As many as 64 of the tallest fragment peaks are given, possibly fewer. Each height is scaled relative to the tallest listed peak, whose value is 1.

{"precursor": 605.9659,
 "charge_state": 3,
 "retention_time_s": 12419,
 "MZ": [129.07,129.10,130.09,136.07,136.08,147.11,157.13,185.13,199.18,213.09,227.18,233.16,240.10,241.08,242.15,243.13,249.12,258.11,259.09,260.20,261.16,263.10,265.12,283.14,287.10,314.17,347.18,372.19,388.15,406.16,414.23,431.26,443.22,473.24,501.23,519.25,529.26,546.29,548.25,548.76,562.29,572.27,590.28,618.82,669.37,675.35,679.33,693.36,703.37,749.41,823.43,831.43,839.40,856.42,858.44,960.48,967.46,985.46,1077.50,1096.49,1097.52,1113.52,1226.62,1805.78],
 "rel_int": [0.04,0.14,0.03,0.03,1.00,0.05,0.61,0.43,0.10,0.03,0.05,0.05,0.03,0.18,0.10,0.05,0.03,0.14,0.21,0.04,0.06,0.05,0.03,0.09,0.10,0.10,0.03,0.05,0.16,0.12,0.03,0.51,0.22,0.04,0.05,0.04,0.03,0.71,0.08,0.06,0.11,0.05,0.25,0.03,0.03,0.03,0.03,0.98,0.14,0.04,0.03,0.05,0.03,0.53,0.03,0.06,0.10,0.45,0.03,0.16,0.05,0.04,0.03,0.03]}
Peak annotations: y(1)-H2O = 129.10, y(1)-NH3 = 130.09, Y immonium = 136.08, y(1) = 147.11, a(2) = 157.13, b(2) = 185.13, int(FL-CO) = 233.16, int(QE-H2O) = 240.10, int(EQ[+0.9840]-H2O) = 241.08, int(LQ) = 242.15, int(LE) = 243.13, int(QE) = 258.11, int(EQ[+0.9840]) = 259.09, y(2) = 260.20, int(FL) = 261.16, int(FD) = 263.10, int(DGN) = 287.10, b(3) = 314.17, y(6)²⁺ = 347.18, int(EQ[+0.9840]F-H2O) = 388.15, int(EQ[+0.9840]F) = 406.16, y(4)-NH3 = 414.23, y(4) = 431.26, b(4) = 443.22, int(LEQ[+0.9840]F) = 519.25, y(5)-NH3 = 529.26, y(5) = 546.29, a(5) = 562.29, b(5)-H2O = 572.27, b(5) = 590.28, y(6)-H2O = 675.35, y(6) = 693.36, b(6) = 703.37, b(7) = 831.43, y(7)-NH3 = 839.40, y(7) = 856.42, y(8)-H2O = 967.46, y(8) = 985.46, y(9)-NH3 = 1096.49, y(9) = 1113.52, y(10) = 1226.62
Peptide: ALEQ[+0.9840]FLQEYFDGNLK (99%)
PTMs: deamidation on Q4; Error: +1.8 ppm; Backbone bonds with an ion: 12 of 14; Source protein: Protein disulfide-isomerase A3 (Pdia3, P27773); Residues: 348-362; Protein's organism: Mus musculus; Precursor neutral mass: 1814.876 Da

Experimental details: Sample origin: Mus musculus. The study asks how the mRNA-binding protein CLUH organises mitochondrial metabolism in liver cells in response to nutrients. Label-free proteomics compared primary hepatocytes from liver-specific Cluh knockout mice and wild-type littermates, under basal glucose-rich medium and after 2 h of HBSS starvation. Recorded for this sample: material: primary hepatocytes; genotype: liver-specific Cluh knockout. Cleaved with trypsin. The measurements used Q Exactive as the mass spectrometer and HCD for fragmentation.